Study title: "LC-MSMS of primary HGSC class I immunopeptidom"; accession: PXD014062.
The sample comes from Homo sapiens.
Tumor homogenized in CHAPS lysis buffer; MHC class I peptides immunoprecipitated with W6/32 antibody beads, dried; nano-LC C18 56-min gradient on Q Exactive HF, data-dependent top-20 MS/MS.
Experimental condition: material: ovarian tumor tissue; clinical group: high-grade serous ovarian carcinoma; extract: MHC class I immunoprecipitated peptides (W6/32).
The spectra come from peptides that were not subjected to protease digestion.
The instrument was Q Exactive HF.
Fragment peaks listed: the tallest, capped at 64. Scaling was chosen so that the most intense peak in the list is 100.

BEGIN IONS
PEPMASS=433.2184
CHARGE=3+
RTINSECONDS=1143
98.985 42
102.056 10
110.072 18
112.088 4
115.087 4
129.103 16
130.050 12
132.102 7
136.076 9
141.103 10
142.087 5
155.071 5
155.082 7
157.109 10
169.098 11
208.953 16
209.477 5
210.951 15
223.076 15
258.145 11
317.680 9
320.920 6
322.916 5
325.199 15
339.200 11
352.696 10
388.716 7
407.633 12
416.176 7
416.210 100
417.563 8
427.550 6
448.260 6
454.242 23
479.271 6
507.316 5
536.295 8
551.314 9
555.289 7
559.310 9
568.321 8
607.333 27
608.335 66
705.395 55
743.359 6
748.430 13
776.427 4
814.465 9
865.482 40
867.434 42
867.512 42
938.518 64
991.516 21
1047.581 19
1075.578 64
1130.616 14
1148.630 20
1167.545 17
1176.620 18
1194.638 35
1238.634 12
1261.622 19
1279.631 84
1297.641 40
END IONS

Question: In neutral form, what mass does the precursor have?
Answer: By the relation M = (m/z − 1.00728) × 3, M is 1296.633 Da.

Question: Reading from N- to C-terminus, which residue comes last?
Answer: Cysteine [C].

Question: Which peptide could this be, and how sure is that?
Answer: RPAETNLRHTC - 98%

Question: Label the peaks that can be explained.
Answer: b8 938.518, b9 1075.578, precursor 1297.641, b4 454.242, a10 1148.630, a9 1047.581, immonium H 110.072, b10 1176.620, y2 223.076, b3 325.199, immonium E 102.056, b5 555.289, y6 743.359, immonium R-NH3 112.088

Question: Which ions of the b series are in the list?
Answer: b3, b4, b5, b8, b9 and b10.